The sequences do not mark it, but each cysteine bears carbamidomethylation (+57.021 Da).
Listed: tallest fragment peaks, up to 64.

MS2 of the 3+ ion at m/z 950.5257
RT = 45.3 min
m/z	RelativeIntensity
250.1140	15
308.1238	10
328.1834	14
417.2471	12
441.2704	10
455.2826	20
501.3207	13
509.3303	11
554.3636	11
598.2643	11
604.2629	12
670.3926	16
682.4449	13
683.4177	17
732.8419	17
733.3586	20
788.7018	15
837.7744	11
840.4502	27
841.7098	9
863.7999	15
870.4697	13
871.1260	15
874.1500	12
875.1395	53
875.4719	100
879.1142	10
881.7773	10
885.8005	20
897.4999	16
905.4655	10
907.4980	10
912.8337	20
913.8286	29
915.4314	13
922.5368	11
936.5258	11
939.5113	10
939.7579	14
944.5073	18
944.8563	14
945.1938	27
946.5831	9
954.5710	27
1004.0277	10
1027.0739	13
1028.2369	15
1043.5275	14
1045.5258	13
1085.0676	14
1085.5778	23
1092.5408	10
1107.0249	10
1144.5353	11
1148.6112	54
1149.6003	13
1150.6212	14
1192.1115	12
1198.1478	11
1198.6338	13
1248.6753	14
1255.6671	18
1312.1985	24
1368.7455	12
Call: LLLDVQDFLIENTKFDLPAEFLKK
Estimated confidence: 90%
Modifications: none; Molecular formula: C135H213N29O38; Calculated mass: 2848.5626 Da; Mass error: -2.6 ppm; Matched intensity: 46%; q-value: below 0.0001; Residues whose order the peaks leave open: Q6-D7, E11-K24
Peaks accounted for: 328.1834 = internal LDV, 441.2704 = internal LLDV, 455.2826 = b4, 554.3636 = b5, 840.4502 = y14++, 875.1395 = y22+++, 875.4719 = y22+++ isotope, 912.8337 = y23+++, 944.5073 = b8, 944.8563 = prec-NH3+++, 945.1938 = prec-NH3+++ isotope, 1027.0739 = y17++, 1085.0676 = b19-NH3++, 1085.5778 = b19-NH3++ isotope, 1148.6112 = y19++, 1149.6003 = b20-NH3++, 1198.1478 = y20++, 1255.6671 = y21++, 1312.1985 = y22++, 1368.7455 = y23++

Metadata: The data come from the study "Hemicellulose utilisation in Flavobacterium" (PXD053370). Source organism: Flavobacterium sp. F52. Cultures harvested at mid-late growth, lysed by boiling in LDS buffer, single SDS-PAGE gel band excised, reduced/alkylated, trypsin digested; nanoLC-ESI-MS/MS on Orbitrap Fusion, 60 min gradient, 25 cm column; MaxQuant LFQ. Sample conditions: strain: DSM2064 (UW101); material: whole cells; medium: minimal A medium with glucose. Peptides were generated by digestion with trypsin. Instrument for these spectra: Orbitrap Fusion.